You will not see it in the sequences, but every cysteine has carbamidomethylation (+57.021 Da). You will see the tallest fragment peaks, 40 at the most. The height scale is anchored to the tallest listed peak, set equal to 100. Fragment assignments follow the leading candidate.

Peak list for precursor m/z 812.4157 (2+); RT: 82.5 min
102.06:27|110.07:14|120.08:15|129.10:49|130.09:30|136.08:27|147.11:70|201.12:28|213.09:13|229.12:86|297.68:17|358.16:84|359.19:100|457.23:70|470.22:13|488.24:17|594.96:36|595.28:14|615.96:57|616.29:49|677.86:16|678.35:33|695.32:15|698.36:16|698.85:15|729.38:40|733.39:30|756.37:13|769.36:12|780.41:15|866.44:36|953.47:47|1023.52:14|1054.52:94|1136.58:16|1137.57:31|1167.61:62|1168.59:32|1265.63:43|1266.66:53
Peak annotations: y1 +K 147.11 | y3 +PD 359.19 | y4 +E 488.24 | y7 +GAI 729.38 | y8 +H 866.44 | y9 +S 953.47 | y10 +T 1054.52 | y11 +I 1167.61 | y12 +V 1266.66 | y13 2+ +E 698.36 | b2 +LD 229.12 | b3 +E 358.16 | b4 +V 457.23 | b10 1023.52 | b11 +I 1136.58 | b12 +E 1265.63 | y1-H2O 129.10 | y1-NH3 130.09 | y4-H2O 470.22 | a2 201.12 | internal PD 213.09 | immonium E 102.06 | immonium H 110.07
Sequence: LDEVITSHGAIEPDK (0.99)
Precursor mass error: +1.0 ppm
Share of listed intensity explained: 71%
Backbone bonds with an ion: 11 of 14
Protein's organism: Homo sapiens

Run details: The sample material stems from Homo sapiens. The sample: method: Q Exactive, LC-MS/MS. Digestion enzyme: trypsin. Fragmentation was done with HCD.